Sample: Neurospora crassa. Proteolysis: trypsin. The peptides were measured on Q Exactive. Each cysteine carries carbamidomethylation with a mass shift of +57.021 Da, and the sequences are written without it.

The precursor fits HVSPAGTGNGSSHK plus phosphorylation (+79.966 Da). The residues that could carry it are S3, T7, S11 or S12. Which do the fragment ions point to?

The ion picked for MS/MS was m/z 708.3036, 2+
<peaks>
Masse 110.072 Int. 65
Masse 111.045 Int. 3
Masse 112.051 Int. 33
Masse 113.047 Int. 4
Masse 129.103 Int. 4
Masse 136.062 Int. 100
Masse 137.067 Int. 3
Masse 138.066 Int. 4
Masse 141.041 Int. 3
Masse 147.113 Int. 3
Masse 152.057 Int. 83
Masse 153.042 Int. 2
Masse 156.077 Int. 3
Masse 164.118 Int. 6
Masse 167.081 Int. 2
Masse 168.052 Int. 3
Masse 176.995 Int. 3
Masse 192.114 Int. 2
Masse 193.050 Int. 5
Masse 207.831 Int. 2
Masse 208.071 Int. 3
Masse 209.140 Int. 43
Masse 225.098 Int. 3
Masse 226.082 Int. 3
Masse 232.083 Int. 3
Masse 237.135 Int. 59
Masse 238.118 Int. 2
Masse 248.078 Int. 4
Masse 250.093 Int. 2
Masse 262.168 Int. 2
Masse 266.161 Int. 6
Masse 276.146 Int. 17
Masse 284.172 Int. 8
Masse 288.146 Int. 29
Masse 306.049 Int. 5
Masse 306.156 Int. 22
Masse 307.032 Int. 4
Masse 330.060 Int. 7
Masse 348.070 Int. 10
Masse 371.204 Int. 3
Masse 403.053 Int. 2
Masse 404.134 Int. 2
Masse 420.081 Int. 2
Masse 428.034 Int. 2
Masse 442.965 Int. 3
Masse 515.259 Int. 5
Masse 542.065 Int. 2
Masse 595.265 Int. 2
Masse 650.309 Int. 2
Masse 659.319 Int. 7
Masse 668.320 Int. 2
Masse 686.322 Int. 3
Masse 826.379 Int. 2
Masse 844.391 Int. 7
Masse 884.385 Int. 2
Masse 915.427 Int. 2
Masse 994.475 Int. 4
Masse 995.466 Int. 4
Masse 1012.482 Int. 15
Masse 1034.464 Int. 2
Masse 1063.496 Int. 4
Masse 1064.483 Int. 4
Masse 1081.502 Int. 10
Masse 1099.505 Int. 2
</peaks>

The modified residue is S3: HVS(ph)PAGTGNGSSHK. The ion evidence from b3 at 404.134, y9 at 844.391 and y11 at 1012.482 matches a modified S3 and not a modification on T7. Supporting ion data: y5 at 515.259, y9 at 844.391 and y11 at 1012.482. Fit: S3, not S11. The fragment evidence, y5 at 515.259, y9 at 844.391 and y11 at 1012.482, agrees with S3 but not with S12.

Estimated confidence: near certain, 99%
Ions assigned: [(110.07, "imm H"), (129.10, "y1-H2O"), (147.11, "y1"), (209.14, "a2"), (225.10, "internal SH"), (237.14, "b2"), (266.16, "y2-H2O"), (284.17, "y2"), (306.16, "b3-H3PO4"), (371.20, "y3"), (404.13, "b3"), (515.26, "y5"), (659.32, "p-H3PO4++"), (686.32, "y7"), (826.38, "y9-H2O"), (844.39, "y9"), (915.43, "y10"), (994.48, "y11-H2O"), (1012.48, "y11"), (1034.46, "b12-H3PO4"), (1081.50, "y12-H3PO4")]